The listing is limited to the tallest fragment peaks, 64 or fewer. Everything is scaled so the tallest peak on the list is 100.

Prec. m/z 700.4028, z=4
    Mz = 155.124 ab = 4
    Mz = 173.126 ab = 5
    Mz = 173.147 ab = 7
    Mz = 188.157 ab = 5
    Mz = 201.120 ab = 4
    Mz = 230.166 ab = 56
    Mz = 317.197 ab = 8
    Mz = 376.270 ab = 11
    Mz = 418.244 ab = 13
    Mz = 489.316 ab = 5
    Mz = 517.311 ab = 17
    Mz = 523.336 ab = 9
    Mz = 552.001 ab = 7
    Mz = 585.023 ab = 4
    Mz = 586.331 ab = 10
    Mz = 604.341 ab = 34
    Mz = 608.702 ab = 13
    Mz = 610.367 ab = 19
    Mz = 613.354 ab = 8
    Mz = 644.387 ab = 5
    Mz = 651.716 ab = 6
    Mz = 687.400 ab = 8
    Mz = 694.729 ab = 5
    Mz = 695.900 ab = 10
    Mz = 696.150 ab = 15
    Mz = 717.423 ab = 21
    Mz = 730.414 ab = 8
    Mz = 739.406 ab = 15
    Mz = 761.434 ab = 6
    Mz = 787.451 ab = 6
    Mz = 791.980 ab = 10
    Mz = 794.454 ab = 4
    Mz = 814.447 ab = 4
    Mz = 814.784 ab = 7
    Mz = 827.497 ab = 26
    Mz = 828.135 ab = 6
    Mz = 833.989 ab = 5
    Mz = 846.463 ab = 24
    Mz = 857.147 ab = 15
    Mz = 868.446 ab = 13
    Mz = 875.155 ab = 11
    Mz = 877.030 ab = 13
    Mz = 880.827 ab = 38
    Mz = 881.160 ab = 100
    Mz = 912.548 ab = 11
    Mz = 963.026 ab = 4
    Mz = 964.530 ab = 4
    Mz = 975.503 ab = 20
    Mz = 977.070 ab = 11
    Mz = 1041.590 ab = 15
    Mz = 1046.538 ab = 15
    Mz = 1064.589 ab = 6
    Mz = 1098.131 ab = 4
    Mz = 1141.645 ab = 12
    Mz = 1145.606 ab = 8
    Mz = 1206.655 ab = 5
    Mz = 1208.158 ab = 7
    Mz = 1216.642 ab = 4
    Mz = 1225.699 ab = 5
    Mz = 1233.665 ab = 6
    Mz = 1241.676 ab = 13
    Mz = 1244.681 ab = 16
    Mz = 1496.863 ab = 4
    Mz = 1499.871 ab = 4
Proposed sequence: (tmt)-STVSIEEAVAK(tmt)K(tmt)EESFK(tmt) (99%)
Mods: a TMT 6/10/11-plex tag on the N-terminus, a TMT 6/10/11-plex tag on K11, a TMT 6/10/11-plex tag on K12 and a TMT 6/10/11-plex tag on K17
Formula: C114[13C]16H216N24[15N]4O38
Monoisotopic mass: 2797.6249 Da
Bonds covered: 16 of 16
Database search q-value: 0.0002
Taxon: Mus musculus
Observed mass: 2797.582 Da
Annotation: 173.126 (internal-TV-CO) | 201.120 (internal-TV) | 230.166 (intact tag) | 317.197 (b1+) | 376.270 (y1+) | 418.244 (b2+) | 489.316 (a3+) | 517.311 (b3+) | 523.336 (y2+) | 552.001 (y8+++) | 585.023 (y9+++) | 586.331 (b4-H2O+) | 604.341 (b4+) | 608.702 (y10+++) | 610.367 (y3+) | 613.354 (y6++) | 644.387 (b12+++) | 651.716 (y11+++) | 687.400 (b13+++) | 694.729 (y12+++) | 695.900 (precursor-H2O++++) | 696.150 (precursor-NH3++++) | 717.423 (b5+) | 730.414 (b14+++) | 739.406 (y4+) | 761.434 (y14+++) | 787.451 (b11++) | 791.980 (y7++) | 794.454 (y15+++) | 827.497 (y8++) | 828.135 (y16+++) | 846.463 (b6+) | 868.446 (y5+) | 877.030 (y9++) | 912.548 (y10++) | 975.503 (b7+) | 977.070 (y11++) | 1041.590 (y12++) | 1046.538 (b8+) | 1098.131 (y13++) | 1141.645 (y14++) | 1145.606 (b9+) | 1216.642 (b10+) | 1225.699 (y6+)

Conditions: Species sampled: Mus musculus. The study tests whether sitagliptin, an antidiabetic drug, reduces L-dopa-induced dyskinesia in a mouse model of Parkinson's disease made by unilateral 6-OHDA lesion. Lesioned mice received L-dopa with vehicle or with sitagliptin for 11 days, and striatal proteomes were compared by TMT 11-plex labelling with high-pH fractionation. Conditions of this sample: run type: fraction series; material: striatum; mixed conditions: vehicle + L-dopa and sitagliptin + L-dopa; fraction: fraction 07. Digestion was done with trypsin. MS/MS on Orbitrap Exploris 240, fragmentation by HCD.